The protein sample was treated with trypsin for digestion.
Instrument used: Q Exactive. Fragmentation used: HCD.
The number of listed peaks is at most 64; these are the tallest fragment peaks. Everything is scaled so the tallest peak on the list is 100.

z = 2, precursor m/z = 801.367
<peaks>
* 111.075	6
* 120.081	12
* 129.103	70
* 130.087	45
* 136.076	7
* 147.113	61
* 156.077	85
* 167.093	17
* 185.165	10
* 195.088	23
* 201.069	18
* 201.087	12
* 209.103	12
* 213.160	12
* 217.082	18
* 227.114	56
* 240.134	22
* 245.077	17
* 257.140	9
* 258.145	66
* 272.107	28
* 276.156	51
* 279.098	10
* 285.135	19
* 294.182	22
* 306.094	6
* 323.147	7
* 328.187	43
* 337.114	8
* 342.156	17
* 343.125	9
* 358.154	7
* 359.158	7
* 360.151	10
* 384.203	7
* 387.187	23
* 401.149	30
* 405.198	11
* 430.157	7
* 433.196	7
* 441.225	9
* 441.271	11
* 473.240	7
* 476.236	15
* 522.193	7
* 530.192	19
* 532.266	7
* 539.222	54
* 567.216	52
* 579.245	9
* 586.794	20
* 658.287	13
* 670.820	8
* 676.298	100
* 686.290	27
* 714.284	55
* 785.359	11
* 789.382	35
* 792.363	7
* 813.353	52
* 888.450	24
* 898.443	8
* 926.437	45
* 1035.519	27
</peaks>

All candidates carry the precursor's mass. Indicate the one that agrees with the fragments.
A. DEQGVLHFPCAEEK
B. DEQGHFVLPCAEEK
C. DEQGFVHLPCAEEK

B.

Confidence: confident, 99%
Explained peaks: 120.081 immonium F; 129.103 y1-H2O+; 130.087 y1-NH3+; 147.113 y1+; 167.093 internal GH-CO; 185.165 internal VL-CO; 195.088 internal GH; 201.069 internal PC; 201.087 internal AE; 213.160 internal VL; 217.082 a2+; 245.077 b2+; 257.140 internal HF-CO; 258.145 y2-H2O+; 272.107 internal PCA; 276.156 y2+; 285.135 internal HF; 323.147 internal QGH; 342.156 internal GHF; 384.203 internal HFV; 387.187 y3-H2O+; 401.149 internal PCAE; 405.198 y3+; 430.157 b4+; 441.225 internal GHFV; 476.236 y4+; 530.192 internal PCAEE; 539.222 a5+; 567.216 b5+; 579.245 y5+; 586.794 y10++; 658.287 y6-H2O+; 670.820 y12-NH3++; 676.298 y6+; 686.290 a6+; 714.284 b6+; 785.359 a7+; 789.382 y7+; 792.363 parent-H2O++; 813.353 b7+; 888.450 y8+; 898.443 a8+; 926.437 b8+; 1035.519 y9+